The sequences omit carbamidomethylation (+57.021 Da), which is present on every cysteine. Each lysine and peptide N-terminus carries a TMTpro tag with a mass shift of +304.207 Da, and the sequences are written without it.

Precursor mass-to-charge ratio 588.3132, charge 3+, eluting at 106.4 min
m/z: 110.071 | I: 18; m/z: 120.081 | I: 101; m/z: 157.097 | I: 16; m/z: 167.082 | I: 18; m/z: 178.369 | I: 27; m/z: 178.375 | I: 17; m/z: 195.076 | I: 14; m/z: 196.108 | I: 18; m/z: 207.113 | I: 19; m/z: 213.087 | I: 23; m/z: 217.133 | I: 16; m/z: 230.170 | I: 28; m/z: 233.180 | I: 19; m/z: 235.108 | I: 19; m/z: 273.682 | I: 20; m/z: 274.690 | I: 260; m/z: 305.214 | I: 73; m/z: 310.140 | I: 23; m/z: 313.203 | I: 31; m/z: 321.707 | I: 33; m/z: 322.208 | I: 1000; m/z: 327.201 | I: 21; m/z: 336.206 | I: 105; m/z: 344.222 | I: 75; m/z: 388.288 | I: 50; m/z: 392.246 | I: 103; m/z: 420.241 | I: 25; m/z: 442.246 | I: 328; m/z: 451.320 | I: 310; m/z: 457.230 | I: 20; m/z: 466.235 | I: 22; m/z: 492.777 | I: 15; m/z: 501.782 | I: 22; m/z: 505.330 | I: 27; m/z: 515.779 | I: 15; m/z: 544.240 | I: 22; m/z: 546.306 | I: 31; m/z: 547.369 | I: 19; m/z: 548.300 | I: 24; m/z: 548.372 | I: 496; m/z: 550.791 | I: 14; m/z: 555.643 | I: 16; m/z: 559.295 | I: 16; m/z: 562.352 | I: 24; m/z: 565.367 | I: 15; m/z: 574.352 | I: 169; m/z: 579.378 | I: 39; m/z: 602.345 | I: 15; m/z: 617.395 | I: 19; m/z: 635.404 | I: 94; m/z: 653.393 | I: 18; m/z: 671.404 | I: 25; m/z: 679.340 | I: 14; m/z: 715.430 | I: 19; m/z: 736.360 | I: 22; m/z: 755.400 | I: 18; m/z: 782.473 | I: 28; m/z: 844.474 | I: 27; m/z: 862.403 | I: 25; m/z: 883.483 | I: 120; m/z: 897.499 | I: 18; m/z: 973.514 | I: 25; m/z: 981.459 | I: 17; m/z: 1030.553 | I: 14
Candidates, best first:
  SIS[Phospho]PPDFSPK (99%)
Elemental formula: C65[13C]14H126N13[15N]4O25P; Calculated monoisotopic mass: 1761.9199 Da; Explained intensity: 46%; Backbone bonds with an ion: 8 of 9; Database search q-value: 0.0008; Protein: Microtubule-associated protein 1B (Map1b, P14873); Position in protein: 1614-1623; Protein's organism: Mus musculus; Neutral mass: 1761.918 Da
Fragment annotation: 548.372 is y2, 451.320 is y1, 274.690 is y2^2, 574.352 is b3-98, 883.483 is b6-98, 392.246 is b1, 120.081 is Imm-F, 635.404 is y3, 305.214 is tag ion, 546.306 is y7^2, 782.473 is y4, 505.330 is b2, 671.404 is b4-98, 310.140 is internal PPD, 213.087 is internal PD, 544.240 is internal PPDFS, 235.108 is internal FS, 207.113 is internal FS-28, 617.395 is y3-18, 897.499 is y5, 981.459 is b6, 1030.553 is b7-98

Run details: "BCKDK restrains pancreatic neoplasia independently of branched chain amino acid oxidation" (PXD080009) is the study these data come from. The sample material stems from Mus musculus. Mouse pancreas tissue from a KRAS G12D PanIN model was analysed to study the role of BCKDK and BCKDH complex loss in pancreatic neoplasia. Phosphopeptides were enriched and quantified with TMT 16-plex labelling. Experimental condition: material: pancreas tissue; extract: phosphopeptide enrichment (Fe-NTA). The digesting enzyme was trypsin. Fragmentation by HCD; spectra measured on Orbitrap Fusion Lumos.